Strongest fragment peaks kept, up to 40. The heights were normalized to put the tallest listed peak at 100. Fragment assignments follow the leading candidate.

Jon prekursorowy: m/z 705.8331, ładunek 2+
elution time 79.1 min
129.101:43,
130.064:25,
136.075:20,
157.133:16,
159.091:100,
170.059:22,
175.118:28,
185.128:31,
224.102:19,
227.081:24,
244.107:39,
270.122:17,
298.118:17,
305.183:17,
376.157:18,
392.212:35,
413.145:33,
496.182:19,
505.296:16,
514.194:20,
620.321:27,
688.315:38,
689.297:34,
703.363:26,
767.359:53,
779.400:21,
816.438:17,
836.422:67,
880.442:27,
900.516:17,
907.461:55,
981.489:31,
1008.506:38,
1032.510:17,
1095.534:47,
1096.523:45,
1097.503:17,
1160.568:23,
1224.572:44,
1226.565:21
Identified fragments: y3 at 305.183, y4 at 392.212, y5 at 505.296, y6 at 620.321, y7 at 767.359, y8 at 880.442, y9 at 981.489, y10 at 1096.523, y12 at 1224.572, b2 at 244.107, y1-H2O at 129.101, y7-CH4SO at 703.363, y8-CH4SO at 816.438, y12-CH4SO at 1160.568, immonium W at 159.091
Best candidate: WGADTIM(+15.99)DLSTGK
Estimated confidence: 99%
Mods: oxidation on M7
Elemental formula: C60H95N15O22S
Theoretical neutral mass: 1409.6497 Da
Share of listed intensity explained: 44%
Bonds covered: 10 of 12
Protein match: Phosphomethylpyrimidine synthase (thiC, P9WG79)
Species: Mycobacterium tuberculosis
Neutral mass: 1409.652 Da
Stretches of unproven order: T11-K13
Probable second peptide in the scan: LAMSTAGTFENLR (2+), giving y1 at 175.118, b2 at 185.128, y6 at 779.400, y7 at 836.422, y8 at 907.461, y9 at 1008.506, y10 at 1095.534

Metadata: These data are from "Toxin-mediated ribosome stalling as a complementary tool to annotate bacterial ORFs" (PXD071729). Taxonomy: Mycobacterium tuberculosis H37Rv. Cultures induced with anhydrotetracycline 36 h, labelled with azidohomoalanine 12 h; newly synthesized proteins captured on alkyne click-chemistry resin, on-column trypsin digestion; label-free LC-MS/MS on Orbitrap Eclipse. Digestion enzyme: trypsin. Instrument used: Orbitrap Eclipse.